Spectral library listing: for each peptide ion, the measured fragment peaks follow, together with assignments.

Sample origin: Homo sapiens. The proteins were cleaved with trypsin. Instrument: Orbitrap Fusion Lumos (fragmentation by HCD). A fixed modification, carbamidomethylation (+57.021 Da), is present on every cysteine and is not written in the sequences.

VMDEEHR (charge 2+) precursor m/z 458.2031
mass 84.081 | relInt 212; mass 86.097 | relInt 157; mass 102.055 | relInt 55 | annotation imm E; mass 104.053 | relInt 55 | annotation imm M; mass 110.072 | relInt 479 | annotation imm H
mass 129.103 | relInt 273; mass 130.087 | relInt 117; mass 133.044 | relInt 53; mass 136.076 | relInt 210; mass 147.113 | relInt 185
mass 149.046 | relInt 93; mass 155.093 | relInt 60; mass 155.119 | relInt 183; mass 167.056 | relInt 63; mass 175.120 | relInt 160 | annotation y1
mass 178.254 | relInt 132; mass 187.087 | relInt 65; mass 187.109 | relInt 81; mass 187.145 | relInt 120; mass 203.122 | relInt 169 | annotation a2
mass 204.135 | relInt 172; mass 221.085 | relInt 72; mass 225.044 | relInt 130; mass 226.156 | relInt 108; mass 237.610 | relInt 64
mass 239.096 | relInt 88; mass 244.167 | relInt 999; mass 252.110 | relInt 145; mass 299.063 | relInt 107; mass 312.179 | relInt 97 | annotation y2
mass 339.143 | relInt 91; mass 365.153 | relInt 57; mass 422.213 | relInt 167; mass 441.190 | relInt 135; mass 485.249 | relInt 55
mass 570.266 | relInt 95 | annotation y4; mass 685.294 | relInt 303 | annotation y5; mass 713.361 | relInt 208; mass 770.380 | relInt 53; mass 816.334 | relInt 128 | annotation y6
Reliability: 99%